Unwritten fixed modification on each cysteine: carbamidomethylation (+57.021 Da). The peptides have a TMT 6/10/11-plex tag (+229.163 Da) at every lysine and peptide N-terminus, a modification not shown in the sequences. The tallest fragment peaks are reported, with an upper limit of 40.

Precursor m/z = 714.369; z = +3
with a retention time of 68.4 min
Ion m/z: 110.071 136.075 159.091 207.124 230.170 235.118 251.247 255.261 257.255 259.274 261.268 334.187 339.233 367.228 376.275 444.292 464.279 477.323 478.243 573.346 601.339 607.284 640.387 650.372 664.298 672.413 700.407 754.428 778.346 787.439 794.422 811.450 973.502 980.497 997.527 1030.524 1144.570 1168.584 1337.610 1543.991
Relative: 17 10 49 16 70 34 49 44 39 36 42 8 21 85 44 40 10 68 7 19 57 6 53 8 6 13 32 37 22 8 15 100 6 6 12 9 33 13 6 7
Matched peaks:
mz,ion
376.28,y1
477.32,y2
640.39,y3
754.43,y4
811.45,y5
997.53,y6
1168.58,y8
367.23,b1
464.28,b2
601.34,b3
700.41,b4
787.44,b5
973.50,b7
1030.52,b8
1144.57,b9
794.42,y5-NH3
980.50,y6-NH3
339.23,a1
573.35,a3
672.41,a4
207.12,int PH-CO
235.12,int PH
334.19,int PHV
478.24,int PHVSG
607.28,int PHVSGE
110.07,immonium H
136.08,immonium Y
159.09,immonium W
230.17,whole tag
Interpretation: HPHVSGEGNWGNYTK
Confidence in the match: very strong
Modifications: only the fixed ones | Elemental formula: C90[13C]8H143N25[15N]2O27 | Share of listed intensity explained: 74% | Cleavages seen: 13 of 14 | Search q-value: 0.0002 | Measured neutral mass: 2140.085 Da

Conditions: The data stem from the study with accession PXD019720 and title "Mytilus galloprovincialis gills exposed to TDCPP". Source organism: Mytilus galloprovincialis. The sample: run type: fraction series; material: gills; mixed conditions: control, solvent control (acetone) and TDCPP 10 µg/L at 7 and 28 days; extract: high pH reversed-phase peptide fraction; fraction: fraction 7. The protein sample was treated with trypsin for digestion. What were the spectra measured on? LTQ Orbitrap Elite.